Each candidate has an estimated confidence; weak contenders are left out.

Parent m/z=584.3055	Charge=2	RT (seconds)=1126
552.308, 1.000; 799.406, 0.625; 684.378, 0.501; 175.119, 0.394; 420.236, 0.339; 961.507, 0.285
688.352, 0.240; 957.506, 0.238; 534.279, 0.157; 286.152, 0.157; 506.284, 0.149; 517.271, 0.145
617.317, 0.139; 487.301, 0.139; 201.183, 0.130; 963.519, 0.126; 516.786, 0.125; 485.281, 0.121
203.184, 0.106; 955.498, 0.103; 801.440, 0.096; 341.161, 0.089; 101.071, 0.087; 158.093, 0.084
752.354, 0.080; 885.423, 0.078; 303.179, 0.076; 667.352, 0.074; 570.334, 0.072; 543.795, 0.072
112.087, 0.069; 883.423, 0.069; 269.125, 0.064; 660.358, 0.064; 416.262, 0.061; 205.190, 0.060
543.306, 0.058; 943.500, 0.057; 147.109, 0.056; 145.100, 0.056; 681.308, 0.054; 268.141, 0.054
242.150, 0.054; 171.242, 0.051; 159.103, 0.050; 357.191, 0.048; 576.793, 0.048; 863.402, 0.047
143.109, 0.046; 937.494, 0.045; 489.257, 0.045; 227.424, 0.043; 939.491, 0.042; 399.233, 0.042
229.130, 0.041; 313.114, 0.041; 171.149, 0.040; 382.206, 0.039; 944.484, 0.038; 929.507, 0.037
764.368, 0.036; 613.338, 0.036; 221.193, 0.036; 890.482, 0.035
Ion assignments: 175.119 (y1 +R); 303.179 (y2 +Q); 416.262 (y3 +L); 487.301 (y4 +A); 420.236 (b1 +[+304.2054]-D); 534.279 (b2 +N); 681.308 (b3 +M[+15.9949]); 752.354 (b4 +A); 158.093 (y1-NH3); 286.152 (y2-NH3); 399.233 (y3-NH3); 570.334 (y5-CH4SO); 617.317 (y5-NH3); 684.378 (y6-CH4SO); 688.352 (b4-CH4SO); 801.440 (b5-CH4SO); 506.284 (a2); 552.308 (prec-CH4SO²⁺); 101.071 (imm. Q); 112.087 (imm. R-NH3)
Assignment: [+304.2054]-DNM[+15.9949]ALQR (confident)
Mods: an iTRAQ 8-plex tag on the N-terminus and oxidation on M3
Monoisotopic mass: 1166.6021 Da
Matched intensity: 51%
Cleavages seen: 6 of 6
Residues the ladder does not order: none

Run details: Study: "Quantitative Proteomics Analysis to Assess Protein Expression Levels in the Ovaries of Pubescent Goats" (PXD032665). Sample organism: Capra hircus. Protease for the digest: trypsin. Mass spectrometer: Q Exactive HF.